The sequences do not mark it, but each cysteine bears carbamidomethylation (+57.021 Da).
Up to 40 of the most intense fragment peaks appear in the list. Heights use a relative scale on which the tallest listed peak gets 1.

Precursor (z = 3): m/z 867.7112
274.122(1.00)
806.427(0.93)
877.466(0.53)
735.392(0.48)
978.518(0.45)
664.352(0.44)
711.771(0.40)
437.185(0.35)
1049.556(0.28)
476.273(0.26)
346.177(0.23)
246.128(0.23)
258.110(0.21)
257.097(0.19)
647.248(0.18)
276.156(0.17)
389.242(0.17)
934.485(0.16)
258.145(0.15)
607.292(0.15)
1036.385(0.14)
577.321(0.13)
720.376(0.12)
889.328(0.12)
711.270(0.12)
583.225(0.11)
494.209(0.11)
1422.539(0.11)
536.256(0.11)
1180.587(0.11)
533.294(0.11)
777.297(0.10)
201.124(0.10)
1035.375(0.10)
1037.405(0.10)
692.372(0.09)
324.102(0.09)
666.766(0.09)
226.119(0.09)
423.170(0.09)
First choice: LCYVALDFEQEMATAAASTSLEK plus an iron(III) ion in place of three protons (+52.911 Da), site not determined
ID confidence: 90%
Could also be: nothing close
Matched peaks: 276.16 = y2, 389.24 = y3, 476.27 = y4, 577.32 = y5, 664.35 = y6, 735.39 = y7, 806.43 = y8, 877.47 = y9, 978.52 = y10, 1049.56 = y11, 1180.59 = y12, 274.12 = b2, 437.19 = b3, 536.26 = b4, 607.29 = b5, 720.38 = b6, 1035.38 = b8, 258.15 = y2-H2O, 246.13 = a2, 201.12 = int SL, 258.11 = int EQ, 324.10 = int CY, 423.17 = int CYV, 494.21 = int CYVA

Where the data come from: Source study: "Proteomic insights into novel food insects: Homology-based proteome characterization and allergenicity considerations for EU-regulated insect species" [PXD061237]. Protease: trypsin. MS/MS acquired on Q Exactive HF.